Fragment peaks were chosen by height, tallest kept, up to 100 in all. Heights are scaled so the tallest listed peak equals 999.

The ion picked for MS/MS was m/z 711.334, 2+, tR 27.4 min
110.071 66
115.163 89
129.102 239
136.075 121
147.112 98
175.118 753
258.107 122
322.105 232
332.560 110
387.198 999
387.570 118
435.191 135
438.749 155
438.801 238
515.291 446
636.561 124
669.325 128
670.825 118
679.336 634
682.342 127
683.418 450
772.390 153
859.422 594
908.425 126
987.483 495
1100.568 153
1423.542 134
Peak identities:
y3 387.20
y1 175.12
precursor-CH4SO 2+ 679.34
y7 859.42
y8 987.48
y4 515.29
b3 322.11
y6 772.39
y9 1100.57
b4 435.19
b3-CH4SO 258.11
Candidates:
* SSM(+15.99)IQSQEKPDR	firm, 99%
Modified residues: oxidation on M3 | Chemical formula: C56H96N18O23S | Calculated monoisotopic mass: 1420.6616 Da | Intensity explained: 66% | Cleavages seen: 7 of 11 | Protein match: Aspartate--tRNA ligase, cytoplasmic (DARS1, P14868) | Measured neutral mass: 1420.653 Da | Residues whose order the peaks leave open: S1-M3, Q7-E8, P10-D11

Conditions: Sample: Homo sapiens. MS2 fragmentation method: HCD.